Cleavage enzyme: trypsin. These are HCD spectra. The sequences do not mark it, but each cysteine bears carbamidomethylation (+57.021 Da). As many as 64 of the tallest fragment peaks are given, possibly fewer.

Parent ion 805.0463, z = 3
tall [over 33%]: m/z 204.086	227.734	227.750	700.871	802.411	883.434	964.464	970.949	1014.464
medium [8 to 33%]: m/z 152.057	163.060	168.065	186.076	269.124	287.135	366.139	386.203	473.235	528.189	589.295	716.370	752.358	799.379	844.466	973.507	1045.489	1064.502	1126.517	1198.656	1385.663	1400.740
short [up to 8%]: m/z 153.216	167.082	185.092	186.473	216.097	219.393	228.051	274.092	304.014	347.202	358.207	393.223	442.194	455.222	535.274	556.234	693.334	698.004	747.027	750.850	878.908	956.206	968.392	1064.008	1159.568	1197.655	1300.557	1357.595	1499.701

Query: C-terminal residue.
Arginine, R.

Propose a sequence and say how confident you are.
ASQVSPSEQNPEADEKPSGQATR
Chance of being right: 0.99

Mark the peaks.
269.124 → b3-H2O
287.135 → b3
347.202 → y3
358.207 → a4
386.203 → b4
442.194 → internal PSEQ
455.222 → b5-H2O
473.235 → b5
556.234 → internal PSEQN
693.334 → y13^2+
716.370 → y7
752.358 → y21^3+
799.379 → precursor-NH3^3+
844.466 → y8
878.908 → y16^2+
970.949 → y18^2+
973.507 → y9
1014.464 → y19^2+
1064.008 → y20^2+
1064.502 → y20^2+ isotope
1159.568 → y11
1385.663 → y13
1499.701 → y14